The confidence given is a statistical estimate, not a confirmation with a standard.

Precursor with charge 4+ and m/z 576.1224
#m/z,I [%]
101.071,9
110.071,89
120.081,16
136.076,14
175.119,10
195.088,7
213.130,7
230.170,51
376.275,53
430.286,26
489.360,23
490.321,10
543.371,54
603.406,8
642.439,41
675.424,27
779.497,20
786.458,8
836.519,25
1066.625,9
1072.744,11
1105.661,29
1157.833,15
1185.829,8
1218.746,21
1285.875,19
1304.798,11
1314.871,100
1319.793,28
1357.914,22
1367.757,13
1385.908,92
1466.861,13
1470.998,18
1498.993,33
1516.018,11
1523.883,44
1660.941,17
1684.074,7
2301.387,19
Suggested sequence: (tmt)-K(tmt)K(tmt)QIEALQGELK(tmt)
Assignment confidence: 0.99
Next best: none found
Monoisotopic mass: 2300.4603 Da; Intensity explained: 46%; Protein match: Early endosome antigen 1 (EEA1, Q15075); Order not fixed by the main ion series: K1-Q3
What each peak is: 101.071 (imm(Q)), 230.170 (tag ion), 376.275 (y1), 489.360 (y2), 675.424 (y4), 786.458 (y5-17), 1072.744 (b3), 1157.833 (a4), 1185.829 (b4), 1314.871 (b5), 1357.914 (a6), 1385.908 (b6), 1470.998 (a7), 1498.993 (b7), 1684.074 (b9)

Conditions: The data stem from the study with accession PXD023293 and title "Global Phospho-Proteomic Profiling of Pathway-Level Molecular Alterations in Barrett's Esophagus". This sample is of Homo sapiens origin. The sample: material: esophageal biopsy; multiplexed: Barrett's esophagus, paired adjacent normal and non-Barrett's control biopsies. Proteins were cut into peptides with trypsin. Which instrument? Q Exactive HF-X. Fragment peaks have been charge-reduced to 1+ wherever their charge could be determined.